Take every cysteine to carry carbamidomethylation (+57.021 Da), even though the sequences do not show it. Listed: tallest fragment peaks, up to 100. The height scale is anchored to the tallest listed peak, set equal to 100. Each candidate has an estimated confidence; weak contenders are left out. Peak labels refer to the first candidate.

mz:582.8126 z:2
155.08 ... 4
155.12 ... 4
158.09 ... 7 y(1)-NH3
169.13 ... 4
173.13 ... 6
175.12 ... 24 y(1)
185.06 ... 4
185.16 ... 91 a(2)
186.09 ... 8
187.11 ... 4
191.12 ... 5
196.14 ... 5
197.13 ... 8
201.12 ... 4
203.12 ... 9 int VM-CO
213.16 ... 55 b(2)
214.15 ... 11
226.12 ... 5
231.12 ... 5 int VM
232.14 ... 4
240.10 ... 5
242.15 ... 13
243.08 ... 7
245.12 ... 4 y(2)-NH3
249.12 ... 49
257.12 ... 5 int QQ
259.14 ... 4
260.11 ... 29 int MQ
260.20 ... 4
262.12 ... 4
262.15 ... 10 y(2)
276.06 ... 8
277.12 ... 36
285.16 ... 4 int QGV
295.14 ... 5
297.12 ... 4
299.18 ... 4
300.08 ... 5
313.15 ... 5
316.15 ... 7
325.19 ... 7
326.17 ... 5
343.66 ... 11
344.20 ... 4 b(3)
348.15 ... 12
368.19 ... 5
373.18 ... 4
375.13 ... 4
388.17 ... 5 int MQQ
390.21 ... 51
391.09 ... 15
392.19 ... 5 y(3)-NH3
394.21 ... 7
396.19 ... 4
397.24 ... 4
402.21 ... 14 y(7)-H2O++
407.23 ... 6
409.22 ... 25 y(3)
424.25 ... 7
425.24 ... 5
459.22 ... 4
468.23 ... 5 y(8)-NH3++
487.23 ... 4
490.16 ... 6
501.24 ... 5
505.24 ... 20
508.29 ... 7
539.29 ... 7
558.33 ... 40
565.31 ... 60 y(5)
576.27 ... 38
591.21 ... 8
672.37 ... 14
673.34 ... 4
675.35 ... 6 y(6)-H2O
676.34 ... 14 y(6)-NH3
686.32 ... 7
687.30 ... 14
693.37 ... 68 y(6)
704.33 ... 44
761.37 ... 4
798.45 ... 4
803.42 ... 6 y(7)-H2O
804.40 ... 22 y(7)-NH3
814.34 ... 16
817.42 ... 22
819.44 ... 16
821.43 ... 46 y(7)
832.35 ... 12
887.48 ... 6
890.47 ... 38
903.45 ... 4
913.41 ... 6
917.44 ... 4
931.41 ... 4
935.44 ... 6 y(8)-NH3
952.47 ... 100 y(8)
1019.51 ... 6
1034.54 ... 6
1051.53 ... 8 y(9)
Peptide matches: {"LVMQQGVFSR": 0.99}
Modified residues: none | Molecular formula: C51H85N15O14S | Error: -1.3 ppm | Bonds covered: 8 of 9 | From protein: Ribosomal RNA small subunit methyltransferase H (rsmH, Q5LU79) | Neutral mass: 1163.611 Da | Residues whose order the peaks leave open: G6-V7
Further peaks fit a co-eluting peptide: QITVDCDVIQADGGTR/3 at m/z 583.28, with b(2) at 242.15, y(4) at 390.21, y(5) at 505.24, y(6) at 576.27, y(7) at 704.33, y(8) at 817.42, b(7) at 832.35

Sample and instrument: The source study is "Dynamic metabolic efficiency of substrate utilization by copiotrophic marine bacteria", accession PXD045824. Species listed for the study: Alteromonas macleodii and Ruegeria pomeroyi DSS-3. Conditions of this sample: strain: DSS-3; material: cells; medium: acetate. For digestion, trypsin was used. Analysis was carried out on Orbitrap Fusion.